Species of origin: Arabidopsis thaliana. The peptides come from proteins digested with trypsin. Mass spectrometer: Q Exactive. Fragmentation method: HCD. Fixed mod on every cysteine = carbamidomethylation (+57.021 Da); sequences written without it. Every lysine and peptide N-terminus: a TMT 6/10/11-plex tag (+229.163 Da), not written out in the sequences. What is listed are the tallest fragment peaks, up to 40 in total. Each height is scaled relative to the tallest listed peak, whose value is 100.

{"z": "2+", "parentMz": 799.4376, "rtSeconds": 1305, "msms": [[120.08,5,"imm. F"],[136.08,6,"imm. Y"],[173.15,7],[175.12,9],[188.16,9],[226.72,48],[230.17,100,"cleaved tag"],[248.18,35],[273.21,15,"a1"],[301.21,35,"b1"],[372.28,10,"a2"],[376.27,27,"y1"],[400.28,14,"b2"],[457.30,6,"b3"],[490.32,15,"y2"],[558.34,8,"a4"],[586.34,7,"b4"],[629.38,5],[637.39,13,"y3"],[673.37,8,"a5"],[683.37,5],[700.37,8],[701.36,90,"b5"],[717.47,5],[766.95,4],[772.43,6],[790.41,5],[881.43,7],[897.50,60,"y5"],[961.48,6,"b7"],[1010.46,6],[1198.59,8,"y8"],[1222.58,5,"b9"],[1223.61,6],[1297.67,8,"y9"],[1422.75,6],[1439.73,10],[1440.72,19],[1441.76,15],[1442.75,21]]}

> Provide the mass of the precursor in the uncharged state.
1596.861 Da, calculated as (m/z − 1.00728) × 2.

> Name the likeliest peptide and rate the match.
AVGEDPYFNK
Assignment confidence: 90%
Lower-ranked matches: none

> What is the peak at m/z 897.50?
Assignment for m/z 897.50: y5, i.e. the last 5 residues (PYFNK), charge 1+.